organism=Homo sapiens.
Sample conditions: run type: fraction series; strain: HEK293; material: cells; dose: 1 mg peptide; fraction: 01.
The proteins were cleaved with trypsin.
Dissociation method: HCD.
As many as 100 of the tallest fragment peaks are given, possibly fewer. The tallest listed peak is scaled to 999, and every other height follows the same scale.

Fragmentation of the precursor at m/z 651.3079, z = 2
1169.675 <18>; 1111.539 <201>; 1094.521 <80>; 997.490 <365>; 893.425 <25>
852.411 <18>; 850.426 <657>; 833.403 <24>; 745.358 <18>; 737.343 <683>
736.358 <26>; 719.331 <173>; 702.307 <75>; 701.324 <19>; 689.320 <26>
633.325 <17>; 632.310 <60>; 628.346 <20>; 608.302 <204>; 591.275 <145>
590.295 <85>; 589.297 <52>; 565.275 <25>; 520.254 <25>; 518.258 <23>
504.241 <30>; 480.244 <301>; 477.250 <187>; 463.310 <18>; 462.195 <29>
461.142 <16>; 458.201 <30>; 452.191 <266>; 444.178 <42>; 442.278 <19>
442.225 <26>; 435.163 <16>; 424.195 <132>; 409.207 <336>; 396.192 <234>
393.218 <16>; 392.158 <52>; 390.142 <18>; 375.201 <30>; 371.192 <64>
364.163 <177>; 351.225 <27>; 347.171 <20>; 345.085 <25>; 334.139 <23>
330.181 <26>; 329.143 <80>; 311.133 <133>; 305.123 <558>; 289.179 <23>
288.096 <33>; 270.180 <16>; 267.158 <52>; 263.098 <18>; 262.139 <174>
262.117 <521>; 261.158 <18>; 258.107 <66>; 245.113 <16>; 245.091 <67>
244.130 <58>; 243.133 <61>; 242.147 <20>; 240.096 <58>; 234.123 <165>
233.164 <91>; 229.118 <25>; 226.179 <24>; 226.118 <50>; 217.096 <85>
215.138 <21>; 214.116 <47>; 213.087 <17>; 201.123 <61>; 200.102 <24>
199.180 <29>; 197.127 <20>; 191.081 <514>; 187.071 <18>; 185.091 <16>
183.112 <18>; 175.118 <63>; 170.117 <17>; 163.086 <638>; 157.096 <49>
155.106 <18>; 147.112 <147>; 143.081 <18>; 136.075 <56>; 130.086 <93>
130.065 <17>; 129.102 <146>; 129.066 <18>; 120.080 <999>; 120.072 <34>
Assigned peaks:
ion	m/z
imm F	120.080
y1-H2O+	129.102
y1-NH3+	130.086
y1+	147.112
a1+	163.086
b1+	191.081
int QA	200.102
int LE-CO	215.138
int FL-CO	233.164
int NF-CO	234.123
int EQ-H2O	240.096
int LE	243.133
y2-H2O+	244.130
y2-NH3+	245.113
int EQ	258.107
int FL	261.158
int NF	262.117
y2+	262.139
b2-NH3+	288.096
b2+	305.123
int EQA-H2O	311.133
int EQA	329.143
int AFD	334.139
int QAF	347.171
int LEQ	371.192
int NFL	375.201
y3+	409.207
a3+	424.195
b3-NH3+	435.163
int LEQA	442.225
b3+	452.191
int QAFD	462.195
y4+	480.244
int NFLE	504.241
int FLEQ	518.258
b4+	565.275
y5-H2O+	590.295
y5-NH3+	591.275
y5+	608.302
y6-H2O+	719.331
y6+	737.343
y7-NH3+	833.403
y7+	850.426
y8+	997.490
y9+	1111.539
Leading candidate: (carb)-FNFLEQAFDK
Confidence: 99%
Also possible: none
Mods: carbamylation on the N-terminus; Chemical formula: C61H84N14O18; Error: -5.8 ppm; Explained intensity: 79%; From protein: BTB/POZ domain-containing protein KCTD12 (KCTD12, Q96CX2); Protein positions: 274-283; Neutral mass: 1300.601 Da; Stretches of unproven order: none